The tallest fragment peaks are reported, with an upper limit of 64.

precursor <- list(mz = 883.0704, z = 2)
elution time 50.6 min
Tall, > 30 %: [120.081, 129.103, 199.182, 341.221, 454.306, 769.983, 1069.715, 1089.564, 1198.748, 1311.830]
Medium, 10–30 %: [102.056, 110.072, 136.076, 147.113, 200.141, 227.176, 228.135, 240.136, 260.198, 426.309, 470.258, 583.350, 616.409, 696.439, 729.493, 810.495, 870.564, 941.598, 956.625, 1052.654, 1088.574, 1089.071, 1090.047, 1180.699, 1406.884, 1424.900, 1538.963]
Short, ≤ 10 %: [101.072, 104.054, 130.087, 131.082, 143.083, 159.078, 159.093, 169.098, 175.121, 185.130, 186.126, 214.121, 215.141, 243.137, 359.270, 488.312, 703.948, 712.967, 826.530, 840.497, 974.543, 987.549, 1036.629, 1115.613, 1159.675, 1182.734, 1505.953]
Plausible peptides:
* LINILELNIIKEVLK | 0.99
Modified residues: none; Chemical formula: C83H149N19O22; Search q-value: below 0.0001; From protein: CBS domain Related protein (MMP0420, Q6M051); Protein positions: 256-270; Order not shown by the fragments: N8-I9
Annotated peaks: 147.11 -> y1, 260.20 -> y2, 359.27 -> y3, 488.31 -> y4, 616.41 -> y5, 729.49 -> y6, 956.63 -> y8, 1069.72 -> y9, 1198.75 -> y10, 1311.83 -> y11, 1424.90 -> y12, 712.97 -> y12 2+, 1538.96 -> y13, 769.98 -> y13 2+, 826.53 -> y14 2+, 227.18 -> b2, 341.22 -> b3, 454.31 -> b4, 696.44 -> b6, 1036.63 -> b9, 1406.88 -> b12, 703.95 -> b12 2+, 1505.95 -> b13, 129.10 -> y1-H2O, 130.09 -> y1-NH3, 199.18 -> a2, 426.31 -> a4, 200.14 -> internal IN-CO, 215.14 -> internal LE-CO, 228.14 -> internal IN, 243.14 -> internal LE, 102.06 -> E immonium

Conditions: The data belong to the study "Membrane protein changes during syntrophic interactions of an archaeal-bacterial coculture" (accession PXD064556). Species listed for the study: Nitratidesulfovibrio vulgaris str. Hildenborough and Methanococcus maripaludis S2. Conditions of this sample: material: whole cells; medium: CCMA medium, anaerobic, 37 °C; time: stationary phase. Digestion of the proteins employed trypsin. Tandem mass spectra were obtained on Orbitrap Exploris 480 by means of HCD fragmentation.